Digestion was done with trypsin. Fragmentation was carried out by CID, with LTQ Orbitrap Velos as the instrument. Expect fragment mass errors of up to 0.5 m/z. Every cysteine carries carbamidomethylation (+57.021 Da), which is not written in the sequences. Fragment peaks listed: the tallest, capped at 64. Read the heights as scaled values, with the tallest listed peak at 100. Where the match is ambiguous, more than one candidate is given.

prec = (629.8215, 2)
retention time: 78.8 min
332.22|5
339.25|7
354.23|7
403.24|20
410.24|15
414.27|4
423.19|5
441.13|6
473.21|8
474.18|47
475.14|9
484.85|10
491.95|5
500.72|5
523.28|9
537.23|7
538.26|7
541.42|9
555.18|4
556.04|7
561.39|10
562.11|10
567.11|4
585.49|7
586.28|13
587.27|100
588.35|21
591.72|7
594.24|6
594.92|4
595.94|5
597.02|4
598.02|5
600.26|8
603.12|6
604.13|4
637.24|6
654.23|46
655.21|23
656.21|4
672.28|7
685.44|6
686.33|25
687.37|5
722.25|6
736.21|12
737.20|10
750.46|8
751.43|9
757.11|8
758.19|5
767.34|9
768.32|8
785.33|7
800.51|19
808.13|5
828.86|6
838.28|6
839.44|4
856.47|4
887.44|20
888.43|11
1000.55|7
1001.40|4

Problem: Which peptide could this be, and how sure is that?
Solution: EELSNVLAAM(+15.99)R(+10.01)
Chance of being right: 99%

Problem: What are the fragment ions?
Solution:
| m/z | ion |
|---|---|
| 332.22 | y2 |
| 403.24 | y3 |
| 474.18 | y4 |
| 587.27 | y5 |
| 686.33 | y6 |
| 800.51 | y7 |
| 887.44 | y8 |
| 1000.55 | y9 |
| 500.72 | y9(2+) |
| 672.28 | b6 |
| 785.33 | b7 |
| 856.47 | b8 |
| 354.23 | b3-18 |
| 441.13 | b4-18 |
| 555.18 | b5-18 |
| 654.23 | b6-18 |
| 767.34 | b7-18 |
| 475.14 | y4 iso1 |
| 588.35 | y5 iso1 |
| 655.21 | b6-18 iso1 |
| 687.37 | y6 iso1 |
| 888.43 | y8 iso1 |
| 1001.40 | y9 iso1 |

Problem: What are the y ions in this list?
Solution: y2, y3, y4, y5, y6, y7, y8 and y9.

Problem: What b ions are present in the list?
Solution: b6, b7 and b8.

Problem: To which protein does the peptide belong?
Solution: Large ribosomal subunit protein eL36 (RPL36, Q9Y3U8), residues 88 to 98.

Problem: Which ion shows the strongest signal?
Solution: The ion y5 accounts for m/z 587.27: the last 5 residues (LAAMR), charge 1+.